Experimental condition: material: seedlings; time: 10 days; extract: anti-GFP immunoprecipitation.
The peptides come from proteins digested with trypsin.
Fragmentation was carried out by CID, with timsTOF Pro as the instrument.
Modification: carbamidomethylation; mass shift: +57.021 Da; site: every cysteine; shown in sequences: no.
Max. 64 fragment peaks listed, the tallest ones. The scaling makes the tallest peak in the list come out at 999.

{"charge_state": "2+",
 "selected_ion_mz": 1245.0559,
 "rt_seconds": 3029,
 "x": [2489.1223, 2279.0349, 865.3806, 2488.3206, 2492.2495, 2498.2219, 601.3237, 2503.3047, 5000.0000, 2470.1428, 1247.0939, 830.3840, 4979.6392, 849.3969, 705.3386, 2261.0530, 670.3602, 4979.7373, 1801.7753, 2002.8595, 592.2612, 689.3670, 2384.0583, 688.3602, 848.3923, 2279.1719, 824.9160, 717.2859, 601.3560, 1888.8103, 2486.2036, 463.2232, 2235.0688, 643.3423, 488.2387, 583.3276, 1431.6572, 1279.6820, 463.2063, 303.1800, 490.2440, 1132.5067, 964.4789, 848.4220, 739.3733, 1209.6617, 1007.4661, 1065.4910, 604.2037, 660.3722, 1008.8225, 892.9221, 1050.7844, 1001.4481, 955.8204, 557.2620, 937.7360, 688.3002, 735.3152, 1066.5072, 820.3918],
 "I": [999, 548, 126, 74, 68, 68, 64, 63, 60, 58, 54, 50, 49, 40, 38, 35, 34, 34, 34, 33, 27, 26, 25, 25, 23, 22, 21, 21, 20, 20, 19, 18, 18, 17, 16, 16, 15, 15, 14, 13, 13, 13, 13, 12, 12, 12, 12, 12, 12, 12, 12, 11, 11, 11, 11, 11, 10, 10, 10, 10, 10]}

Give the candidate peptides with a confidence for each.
{"TSDALLSCPACFTTVCLECQR": "near certain, 99%"}

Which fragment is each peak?
303.1800 y2 | 463.2063 y3 | 488.2387 b5 | 592.2612 y4 | 601.3237 b6 | 670.3602 b7-H2O | 688.3002 y5-NH3 | 688.3602 b7 | 705.3386 y5 | 820.3918 a8 | 830.3840 b8-H2O | 848.3923 b8 | 865.3806 y6 | 1001.4481 y16++ | 1065.4910 y8 | 1801.7753 y14 | 1888.8103 y15 | 2489.1223 parent